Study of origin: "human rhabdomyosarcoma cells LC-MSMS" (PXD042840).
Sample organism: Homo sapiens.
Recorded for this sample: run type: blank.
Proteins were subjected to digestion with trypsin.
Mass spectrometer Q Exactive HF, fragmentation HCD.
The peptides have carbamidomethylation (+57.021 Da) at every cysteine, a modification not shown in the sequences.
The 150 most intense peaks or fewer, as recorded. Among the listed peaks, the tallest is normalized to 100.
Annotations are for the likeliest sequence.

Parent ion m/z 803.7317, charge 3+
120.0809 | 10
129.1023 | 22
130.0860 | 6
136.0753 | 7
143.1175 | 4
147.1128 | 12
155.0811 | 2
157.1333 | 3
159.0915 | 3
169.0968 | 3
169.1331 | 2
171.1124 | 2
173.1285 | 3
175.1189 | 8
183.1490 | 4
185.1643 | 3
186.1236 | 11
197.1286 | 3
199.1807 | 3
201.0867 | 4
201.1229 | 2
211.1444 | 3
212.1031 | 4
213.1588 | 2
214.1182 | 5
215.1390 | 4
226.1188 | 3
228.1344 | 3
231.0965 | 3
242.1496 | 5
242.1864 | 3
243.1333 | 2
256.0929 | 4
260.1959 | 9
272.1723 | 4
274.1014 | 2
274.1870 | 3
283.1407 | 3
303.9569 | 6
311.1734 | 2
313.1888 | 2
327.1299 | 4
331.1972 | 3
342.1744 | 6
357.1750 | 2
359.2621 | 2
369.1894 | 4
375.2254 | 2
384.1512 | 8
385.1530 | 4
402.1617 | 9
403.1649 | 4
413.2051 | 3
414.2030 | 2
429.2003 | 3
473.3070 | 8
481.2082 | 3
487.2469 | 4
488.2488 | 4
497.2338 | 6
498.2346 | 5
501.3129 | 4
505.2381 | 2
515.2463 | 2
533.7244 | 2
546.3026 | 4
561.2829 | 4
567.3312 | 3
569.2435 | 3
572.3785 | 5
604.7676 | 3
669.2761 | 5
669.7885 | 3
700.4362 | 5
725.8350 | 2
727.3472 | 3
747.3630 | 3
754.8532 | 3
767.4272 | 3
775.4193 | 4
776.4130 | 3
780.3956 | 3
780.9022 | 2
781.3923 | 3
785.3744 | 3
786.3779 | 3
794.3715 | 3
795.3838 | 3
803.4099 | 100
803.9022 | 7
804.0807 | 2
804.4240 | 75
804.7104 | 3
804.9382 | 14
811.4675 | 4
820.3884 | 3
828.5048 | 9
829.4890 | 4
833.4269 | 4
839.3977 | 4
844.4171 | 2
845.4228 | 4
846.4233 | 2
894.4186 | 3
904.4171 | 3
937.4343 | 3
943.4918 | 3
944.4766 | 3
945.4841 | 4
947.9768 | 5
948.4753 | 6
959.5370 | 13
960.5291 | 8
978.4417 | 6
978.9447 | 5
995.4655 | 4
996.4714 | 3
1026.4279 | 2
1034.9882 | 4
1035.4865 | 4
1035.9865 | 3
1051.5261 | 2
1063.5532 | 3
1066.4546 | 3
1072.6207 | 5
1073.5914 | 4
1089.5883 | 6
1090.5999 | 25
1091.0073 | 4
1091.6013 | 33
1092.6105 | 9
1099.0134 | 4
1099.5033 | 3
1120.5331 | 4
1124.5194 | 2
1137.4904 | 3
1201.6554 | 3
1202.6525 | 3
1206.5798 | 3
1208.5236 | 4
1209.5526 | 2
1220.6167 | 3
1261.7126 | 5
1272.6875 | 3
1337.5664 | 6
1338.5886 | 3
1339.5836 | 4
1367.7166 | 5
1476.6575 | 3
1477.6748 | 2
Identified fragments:
m/z 129.1023: y1-H2O
m/z 130.0860: y1-NH3
m/z 147.1128: y1
m/z 214.1182: internal GVG
m/z 226.1188: b2-NH3
m/z 242.1864: y2-H2O
m/z 260.1959: y2
m/z 311.1734: internal PGVG
m/z 313.1888: internal VNV
m/z 359.2621: y3
m/z 473.3070: y4
m/z 533.7244: b11 2+
m/z 569.2435: b12 2+
m/z 572.3785: y5
m/z 604.7676: b13 2+
m/z 669.2761: b14 2+
m/z 700.4362: y6
m/z 725.8350: b15 2+
m/z 811.4675: y7-NH3
m/z 828.5048: y7
m/z 959.5370: y8
m/z 1066.4546: b11
m/z 1072.6207: y9
m/z 1137.4904: b12
m/z 1201.6554: y10
m/z 1202.6525: y10 isotope
m/z 1208.5236: b13
m/z 1272.6875: y11
m/z 1337.5664: b14
Leading candidate: KNPGVGN(-nh3)GDDEAAELMQQVNVLK, doubtful or KN(-nh3)PGVGNGDDEAAELMQQVNVLK, doubtful
Too few site-determining ions to place the modification firmly.
Observed mass: 2408.173 Da